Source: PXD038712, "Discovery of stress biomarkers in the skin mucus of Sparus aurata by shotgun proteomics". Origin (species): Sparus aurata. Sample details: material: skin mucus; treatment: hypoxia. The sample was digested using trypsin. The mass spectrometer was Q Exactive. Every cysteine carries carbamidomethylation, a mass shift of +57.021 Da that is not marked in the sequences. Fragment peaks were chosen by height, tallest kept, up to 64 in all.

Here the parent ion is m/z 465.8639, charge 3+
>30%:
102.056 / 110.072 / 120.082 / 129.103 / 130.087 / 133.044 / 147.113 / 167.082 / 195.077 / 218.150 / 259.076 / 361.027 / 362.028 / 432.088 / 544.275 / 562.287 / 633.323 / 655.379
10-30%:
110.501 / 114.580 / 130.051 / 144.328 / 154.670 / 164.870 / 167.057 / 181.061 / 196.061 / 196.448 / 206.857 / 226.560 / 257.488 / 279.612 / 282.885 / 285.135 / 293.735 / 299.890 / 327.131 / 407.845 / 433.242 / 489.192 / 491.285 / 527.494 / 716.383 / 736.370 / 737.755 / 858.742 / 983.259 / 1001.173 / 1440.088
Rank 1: FHM[Oxidation]GNCAENTAK (0.99)
Modifications: oxidation on M3
Monoisotopic mass: 1394.5707 Da
Error: -0.6 ppm
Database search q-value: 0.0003
From protein: acetyl-CoA C-acetyltransferase (ACAT1, A0A671W9A2)
Position in protein: 185-196
Protein's organism: Sparus aurata
Stretches of unproven order: F1-H2, M3-G4, N5-C6, N9-T10
Peak annotations: immonium E 102.056, immonium H 110.072, immonium F 120.082, y1-H2O 129.103, y1-NH3 130.087, immonium C(cam) 133.044, y1 147.113, y2 218.150, b2 285.135, y4 433.242, b4 489.192, y5-H2O 544.275, y5 562.287, y6 633.323